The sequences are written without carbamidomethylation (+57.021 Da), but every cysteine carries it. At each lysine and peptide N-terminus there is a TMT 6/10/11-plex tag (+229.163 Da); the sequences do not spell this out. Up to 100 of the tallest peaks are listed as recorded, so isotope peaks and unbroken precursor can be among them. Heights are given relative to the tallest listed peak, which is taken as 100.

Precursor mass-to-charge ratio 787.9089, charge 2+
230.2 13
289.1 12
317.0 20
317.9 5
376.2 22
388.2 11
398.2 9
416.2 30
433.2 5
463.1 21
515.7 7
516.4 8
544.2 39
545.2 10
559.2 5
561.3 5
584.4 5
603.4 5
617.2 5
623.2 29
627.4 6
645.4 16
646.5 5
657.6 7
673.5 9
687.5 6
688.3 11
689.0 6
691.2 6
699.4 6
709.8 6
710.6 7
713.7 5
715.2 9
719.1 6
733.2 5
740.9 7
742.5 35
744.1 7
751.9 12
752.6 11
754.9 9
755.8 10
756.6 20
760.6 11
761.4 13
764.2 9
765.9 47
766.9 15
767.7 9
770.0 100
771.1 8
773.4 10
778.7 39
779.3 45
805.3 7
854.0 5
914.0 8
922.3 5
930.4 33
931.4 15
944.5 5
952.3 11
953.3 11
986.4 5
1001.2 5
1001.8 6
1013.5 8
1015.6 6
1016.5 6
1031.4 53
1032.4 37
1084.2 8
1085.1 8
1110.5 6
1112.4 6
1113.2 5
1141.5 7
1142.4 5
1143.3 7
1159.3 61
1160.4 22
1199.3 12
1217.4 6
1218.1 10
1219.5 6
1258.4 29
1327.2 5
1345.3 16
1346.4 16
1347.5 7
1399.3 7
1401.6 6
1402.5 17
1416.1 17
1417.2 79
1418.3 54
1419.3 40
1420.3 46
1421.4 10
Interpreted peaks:
- 376.2: y1 +K
- 463.1: y2 +S
- 623.2: y3 +C
- 770.0: y4 +F
- 930.4: y5 +C
- 1031.4: y6 +T
- 1159.3: y7 +Q
- 1258.4: y8 +V
- 317.0: b1 +S
- 416.2: b2 +V
- 544.2: b3 +Q
- 645.4: b4 +T
- 805.3: b5 +C
- 952.3: b6 +F
- 1112.4: b7 +C
- 1199.3: b8 +S
- 1013.5: y6-H2O
- 1141.5: y7-H2O
- 398.2: b2-H2O
- 627.4: b4-H2O
- 289.1: a1
- 388.2: a2
- 617.2: a4
- 778.7: precursor-H2O++
- 545.2: b3 M+1
- 646.5: b4 M+1
- 771.1: y4 M+1
- 931.4: y5 M+1
- 1032.4: y6 M+1
- 1113.2: b7 M+1
- 1160.4: y7 M+1
Sequences that fit:
- SVQTCFCSK 99%
Mass error: +2.2 ppm; Matched intensity: 45%; Bond coverage: 8 of 8; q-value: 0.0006; Species: Mus musculus; Residues whose order the peaks leave open: none

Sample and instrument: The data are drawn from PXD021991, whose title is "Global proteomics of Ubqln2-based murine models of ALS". Species in the dataset: Homo sapiens and Mus musculus. Conditions of this sample: material: hippocampus; tmt channels: Ubqln2 knockout and wild type littermates mixed; method: TMT10-plex SPS-MS3, Orbitrap Fusion; fraction: 11. The proteins underwent trypsin digestion. Tandem mass spectra were obtained by CID. Fragment m/z values are accurate only to about 0.5.